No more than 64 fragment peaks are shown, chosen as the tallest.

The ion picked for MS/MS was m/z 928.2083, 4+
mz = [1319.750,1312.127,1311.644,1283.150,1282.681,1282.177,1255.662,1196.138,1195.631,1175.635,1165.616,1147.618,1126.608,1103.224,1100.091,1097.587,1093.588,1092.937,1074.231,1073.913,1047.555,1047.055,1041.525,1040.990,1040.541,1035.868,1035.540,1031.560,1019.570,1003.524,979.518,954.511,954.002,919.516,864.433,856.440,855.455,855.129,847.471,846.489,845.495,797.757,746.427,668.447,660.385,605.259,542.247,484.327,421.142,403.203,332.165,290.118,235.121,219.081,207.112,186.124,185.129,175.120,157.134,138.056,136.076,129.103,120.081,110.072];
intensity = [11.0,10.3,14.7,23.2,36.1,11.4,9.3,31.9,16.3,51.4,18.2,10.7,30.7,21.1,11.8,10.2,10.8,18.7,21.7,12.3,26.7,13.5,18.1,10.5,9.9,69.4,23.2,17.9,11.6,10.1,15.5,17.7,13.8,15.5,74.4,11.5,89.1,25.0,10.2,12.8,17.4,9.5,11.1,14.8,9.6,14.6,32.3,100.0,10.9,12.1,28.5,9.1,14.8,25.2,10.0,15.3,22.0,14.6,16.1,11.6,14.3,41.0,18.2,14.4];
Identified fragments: none made
Match: unidentified

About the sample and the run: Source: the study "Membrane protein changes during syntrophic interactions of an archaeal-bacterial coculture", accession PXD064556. Species listed for the study: Nitratidesulfovibrio vulgaris str. Hildenborough and Methanococcus maripaludis S2. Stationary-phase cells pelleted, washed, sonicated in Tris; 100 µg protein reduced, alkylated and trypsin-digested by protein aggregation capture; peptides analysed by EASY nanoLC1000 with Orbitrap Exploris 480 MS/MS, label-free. Conditions of this sample: material: whole cells; medium: CCMA medium, anaerobic, 37 °C; time: stationary phase. Enzyme: trypsin. Spectra from Orbitrap Exploris 480, fragmentation method HCD.